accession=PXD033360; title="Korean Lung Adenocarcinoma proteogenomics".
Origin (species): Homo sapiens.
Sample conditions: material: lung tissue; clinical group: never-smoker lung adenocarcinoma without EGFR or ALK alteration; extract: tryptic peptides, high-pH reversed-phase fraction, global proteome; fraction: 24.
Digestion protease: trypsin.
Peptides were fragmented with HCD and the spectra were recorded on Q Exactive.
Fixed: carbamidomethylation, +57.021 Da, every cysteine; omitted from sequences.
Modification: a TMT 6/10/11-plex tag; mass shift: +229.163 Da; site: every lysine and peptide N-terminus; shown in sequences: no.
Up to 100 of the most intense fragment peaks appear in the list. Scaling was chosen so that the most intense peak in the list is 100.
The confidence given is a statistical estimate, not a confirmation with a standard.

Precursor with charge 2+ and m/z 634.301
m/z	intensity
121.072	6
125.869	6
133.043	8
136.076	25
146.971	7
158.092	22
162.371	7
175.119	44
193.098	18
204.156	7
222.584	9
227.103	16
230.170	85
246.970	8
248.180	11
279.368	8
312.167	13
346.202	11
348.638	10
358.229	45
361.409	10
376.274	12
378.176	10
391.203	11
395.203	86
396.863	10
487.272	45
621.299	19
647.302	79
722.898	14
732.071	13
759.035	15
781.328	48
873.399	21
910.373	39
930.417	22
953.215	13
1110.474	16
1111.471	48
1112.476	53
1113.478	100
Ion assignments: y3 (395.20) | intact tag (230.17) | b3 (647.30) | y6 (781.33) | b2 (487.27) | b1 (358.23) | y1 (175.12) | y7 (910.37) | immonium Y (136.08) | y1-NH3 (158.09) | b6 (930.42) | b5 (873.40) | y5 (621.30) | internal PE (227.10) | y3-NH3 (378.18) | immonium C(cam) (133.04)
Call: QECPEGYR
Confidence: 99%
Could also be: -
PTMs: only the fixed ones | Elemental formula: C50[13C]4H83N14[15N]O18S | Calculated monoisotopic mass: 1266.5866 Da | Bonds covered: 6 of 7 | Protein: Filamin-A (FLNA, P21333) | Residues: 2477-2484 | Species: Homo sapiens | Peptide ends: one end was not made by the enzyme